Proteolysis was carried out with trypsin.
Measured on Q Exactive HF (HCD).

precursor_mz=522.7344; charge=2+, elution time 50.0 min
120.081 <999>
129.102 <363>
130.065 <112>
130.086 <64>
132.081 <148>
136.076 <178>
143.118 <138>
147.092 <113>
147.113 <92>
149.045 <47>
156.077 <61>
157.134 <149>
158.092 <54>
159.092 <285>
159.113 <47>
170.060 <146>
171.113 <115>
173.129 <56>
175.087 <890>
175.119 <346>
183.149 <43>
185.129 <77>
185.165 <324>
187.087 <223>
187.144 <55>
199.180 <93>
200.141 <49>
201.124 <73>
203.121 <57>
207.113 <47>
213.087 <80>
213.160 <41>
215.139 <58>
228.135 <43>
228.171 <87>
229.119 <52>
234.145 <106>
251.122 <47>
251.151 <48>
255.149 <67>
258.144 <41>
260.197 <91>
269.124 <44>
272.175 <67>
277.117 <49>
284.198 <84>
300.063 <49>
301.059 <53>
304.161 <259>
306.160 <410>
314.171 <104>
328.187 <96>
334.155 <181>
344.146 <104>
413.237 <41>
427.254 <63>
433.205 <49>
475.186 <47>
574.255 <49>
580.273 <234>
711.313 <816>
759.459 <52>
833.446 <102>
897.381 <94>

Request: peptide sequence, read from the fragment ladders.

The 2+ precursor ion, m/z 522.7344, has neutral mass 1043.454 Da.

y ladder as read from the C-terminus, with water plus a proton (19.018) as the base:
y1 175.119: +156.101 = R
y2 304.161: +129.042 = E
y3 433.205: +129.044 = E
y4 580.273: +147.068 = F
y5 711.313: +131.040 = M
Subtract the last y ion from the whole peptide (MH+): 333.15 = possibly F + W

From these steps alone: [333.15]MFEER.

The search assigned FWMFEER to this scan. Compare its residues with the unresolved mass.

333.15 = FW (calculated 333.148)
Total: 1043.453 Da calculated, 1043.454 Da from the precursor.

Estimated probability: 99%
Peak labels:
m/z 120.081: Imm-F
m/z 158.092: y1-NH3+
m/z 159.092: Imm-W
m/z 175.119: y1+
m/z 277.117: internal FE
m/z 304.161: y2+
m/z 306.160: a2+
m/z 334.155: b2+
m/z 433.205: y3+
m/z 580.273: y4+
m/z 711.313: y5+